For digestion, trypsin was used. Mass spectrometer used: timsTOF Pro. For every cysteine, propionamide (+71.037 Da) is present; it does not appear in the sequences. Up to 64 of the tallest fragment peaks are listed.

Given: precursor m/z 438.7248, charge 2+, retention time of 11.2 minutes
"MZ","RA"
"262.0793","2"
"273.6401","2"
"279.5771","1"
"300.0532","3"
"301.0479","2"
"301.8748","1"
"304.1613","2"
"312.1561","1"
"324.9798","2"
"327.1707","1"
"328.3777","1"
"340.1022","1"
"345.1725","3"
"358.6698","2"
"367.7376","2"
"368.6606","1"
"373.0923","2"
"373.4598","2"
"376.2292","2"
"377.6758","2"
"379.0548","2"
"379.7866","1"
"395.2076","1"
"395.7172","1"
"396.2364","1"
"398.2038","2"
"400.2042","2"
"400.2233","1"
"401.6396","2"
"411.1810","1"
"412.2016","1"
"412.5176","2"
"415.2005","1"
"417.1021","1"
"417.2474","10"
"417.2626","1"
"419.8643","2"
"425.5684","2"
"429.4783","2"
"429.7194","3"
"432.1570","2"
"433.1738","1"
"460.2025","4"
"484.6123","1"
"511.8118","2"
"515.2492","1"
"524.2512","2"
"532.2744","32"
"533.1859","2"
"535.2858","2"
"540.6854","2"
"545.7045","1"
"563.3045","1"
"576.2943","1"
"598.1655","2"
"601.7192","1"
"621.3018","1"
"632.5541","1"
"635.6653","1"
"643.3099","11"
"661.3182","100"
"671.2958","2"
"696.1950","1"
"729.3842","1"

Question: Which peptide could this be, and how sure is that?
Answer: {"SKEDIER": "98%"}

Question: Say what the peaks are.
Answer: {"304.1613": "y2", "417.2474": "y3", "532.2744": "y4", "661.3182": "y5", "395.2076": "y6^2", "345.1725": "b3", "460.2025": "b4", "400.2233": "y3-NH3", "515.2492": "y4-NH3", "643.3099": "y5-H2O", "327.1707": "b3-H2O", "429.7194": "precursor-H2O^2"}

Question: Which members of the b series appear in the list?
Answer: b3 and b4.

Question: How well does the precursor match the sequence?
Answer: The error is +0.2 ppm relative to the theoretical m/z of 438.7247.

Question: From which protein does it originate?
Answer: Heat shock cognate 71 kDa protein (HSPA8, P11142), residues 511 to 517 (not unique: other genes encoding it, 1).

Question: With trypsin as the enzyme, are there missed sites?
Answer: The chain stayed uncut after K2, which makes 1.